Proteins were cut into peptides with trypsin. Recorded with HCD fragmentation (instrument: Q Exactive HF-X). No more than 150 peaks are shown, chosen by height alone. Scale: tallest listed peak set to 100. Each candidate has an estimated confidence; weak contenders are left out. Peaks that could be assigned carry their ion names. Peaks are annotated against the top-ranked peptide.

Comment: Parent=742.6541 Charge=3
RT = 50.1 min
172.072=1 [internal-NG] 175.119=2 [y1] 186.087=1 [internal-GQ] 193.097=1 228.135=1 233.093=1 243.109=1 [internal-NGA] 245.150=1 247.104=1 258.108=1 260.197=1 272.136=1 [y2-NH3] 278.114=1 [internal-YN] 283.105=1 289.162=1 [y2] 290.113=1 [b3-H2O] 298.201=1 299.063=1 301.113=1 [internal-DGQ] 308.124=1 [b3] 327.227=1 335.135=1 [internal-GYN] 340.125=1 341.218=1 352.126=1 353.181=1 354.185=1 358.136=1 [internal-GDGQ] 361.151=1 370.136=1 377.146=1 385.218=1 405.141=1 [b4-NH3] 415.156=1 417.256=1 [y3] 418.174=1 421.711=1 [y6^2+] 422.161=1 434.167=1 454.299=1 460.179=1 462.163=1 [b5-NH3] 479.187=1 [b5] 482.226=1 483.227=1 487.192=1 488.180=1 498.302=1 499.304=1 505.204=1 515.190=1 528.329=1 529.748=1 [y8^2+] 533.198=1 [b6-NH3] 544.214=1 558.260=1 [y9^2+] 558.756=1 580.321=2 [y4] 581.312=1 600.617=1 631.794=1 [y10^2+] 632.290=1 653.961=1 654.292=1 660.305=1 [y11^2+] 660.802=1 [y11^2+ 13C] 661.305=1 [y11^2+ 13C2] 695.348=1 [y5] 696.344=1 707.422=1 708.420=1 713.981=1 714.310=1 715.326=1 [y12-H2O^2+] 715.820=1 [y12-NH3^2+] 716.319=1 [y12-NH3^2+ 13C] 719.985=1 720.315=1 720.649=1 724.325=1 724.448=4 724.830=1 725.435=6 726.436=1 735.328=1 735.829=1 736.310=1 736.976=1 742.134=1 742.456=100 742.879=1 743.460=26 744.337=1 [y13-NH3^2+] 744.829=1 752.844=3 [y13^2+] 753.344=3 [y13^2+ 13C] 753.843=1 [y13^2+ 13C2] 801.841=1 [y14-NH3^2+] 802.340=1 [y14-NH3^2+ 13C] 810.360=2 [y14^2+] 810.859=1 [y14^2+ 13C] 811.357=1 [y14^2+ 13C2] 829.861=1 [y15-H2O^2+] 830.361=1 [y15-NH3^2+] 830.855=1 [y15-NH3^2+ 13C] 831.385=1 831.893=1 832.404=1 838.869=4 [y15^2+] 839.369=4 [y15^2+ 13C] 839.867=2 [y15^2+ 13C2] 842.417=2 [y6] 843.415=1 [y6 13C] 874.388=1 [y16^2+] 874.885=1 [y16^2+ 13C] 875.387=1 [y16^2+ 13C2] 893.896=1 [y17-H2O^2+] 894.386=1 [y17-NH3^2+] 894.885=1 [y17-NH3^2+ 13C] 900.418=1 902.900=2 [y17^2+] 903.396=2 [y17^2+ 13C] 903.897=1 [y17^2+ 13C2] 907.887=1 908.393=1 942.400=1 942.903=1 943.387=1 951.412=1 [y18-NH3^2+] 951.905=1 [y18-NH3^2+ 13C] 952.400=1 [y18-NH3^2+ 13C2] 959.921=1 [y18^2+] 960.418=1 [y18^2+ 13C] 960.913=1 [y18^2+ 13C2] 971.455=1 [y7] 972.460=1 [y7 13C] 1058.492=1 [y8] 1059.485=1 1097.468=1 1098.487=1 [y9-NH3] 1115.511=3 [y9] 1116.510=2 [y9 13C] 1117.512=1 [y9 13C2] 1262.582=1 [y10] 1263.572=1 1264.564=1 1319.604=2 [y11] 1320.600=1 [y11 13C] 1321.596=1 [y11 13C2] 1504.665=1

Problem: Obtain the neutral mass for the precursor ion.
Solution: 2224.940 Da, i.e. (m/z − 1.00728) × 3.

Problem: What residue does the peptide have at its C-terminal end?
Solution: R, arginine.

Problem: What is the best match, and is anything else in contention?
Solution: SGYNGAGDGQGFGSEFDYKNR, probability 99%

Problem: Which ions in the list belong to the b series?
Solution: b3 and b5.

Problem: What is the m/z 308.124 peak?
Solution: The peak at m/z 308.124 is b3: the first 3 residues (SGY), charge 1+.